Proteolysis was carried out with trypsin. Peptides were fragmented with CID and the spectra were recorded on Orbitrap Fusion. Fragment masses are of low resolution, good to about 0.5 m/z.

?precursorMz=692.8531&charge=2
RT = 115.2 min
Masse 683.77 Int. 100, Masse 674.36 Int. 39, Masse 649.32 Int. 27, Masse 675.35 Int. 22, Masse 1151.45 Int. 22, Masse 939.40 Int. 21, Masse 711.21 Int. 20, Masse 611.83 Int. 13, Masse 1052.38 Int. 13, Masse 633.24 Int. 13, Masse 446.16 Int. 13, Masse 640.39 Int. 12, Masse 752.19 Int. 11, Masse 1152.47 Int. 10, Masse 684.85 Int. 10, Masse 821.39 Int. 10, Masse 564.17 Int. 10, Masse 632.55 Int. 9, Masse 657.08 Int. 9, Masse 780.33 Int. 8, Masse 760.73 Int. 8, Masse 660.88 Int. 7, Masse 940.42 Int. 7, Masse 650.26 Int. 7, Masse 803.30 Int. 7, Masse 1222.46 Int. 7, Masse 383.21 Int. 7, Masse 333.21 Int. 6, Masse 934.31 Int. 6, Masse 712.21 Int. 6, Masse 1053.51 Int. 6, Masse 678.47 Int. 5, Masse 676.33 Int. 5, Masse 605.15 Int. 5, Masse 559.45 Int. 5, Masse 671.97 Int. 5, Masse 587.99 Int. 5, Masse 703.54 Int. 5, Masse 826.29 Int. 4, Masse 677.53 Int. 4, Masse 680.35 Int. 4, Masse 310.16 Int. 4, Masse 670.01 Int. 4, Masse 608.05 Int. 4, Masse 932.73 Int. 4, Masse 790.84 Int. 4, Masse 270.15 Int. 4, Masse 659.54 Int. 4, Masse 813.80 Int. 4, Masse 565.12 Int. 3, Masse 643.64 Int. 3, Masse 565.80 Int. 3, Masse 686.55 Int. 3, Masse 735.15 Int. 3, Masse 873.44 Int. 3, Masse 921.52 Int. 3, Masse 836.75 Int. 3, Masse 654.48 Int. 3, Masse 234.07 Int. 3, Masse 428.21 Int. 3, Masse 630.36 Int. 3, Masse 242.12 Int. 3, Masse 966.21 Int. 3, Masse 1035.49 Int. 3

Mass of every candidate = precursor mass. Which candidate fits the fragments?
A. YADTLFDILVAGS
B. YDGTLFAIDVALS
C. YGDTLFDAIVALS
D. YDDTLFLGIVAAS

Option A. A count of matched b and y ions gives 15 for A, 0 for B, 0 for C and 2 for D.

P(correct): 99%
Peak annotations:
234.07  y3
333.21  y4
446.16  y5
674.36  y7
821.39  y8
1035.49  y10
564.17  b5
711.21  b6
826.29  b7
939.40  b8
1052.38  b9
1151.45  b10
1222.46  b11
428.21  y5-H2O
803.30  y8-H2O
683.77  parent-H2O++
565.12  b5 13C
675.35  y7 13C
712.21  b6 13C
940.42  b8 13C
1053.51  b9 13C
1152.47  b10 13C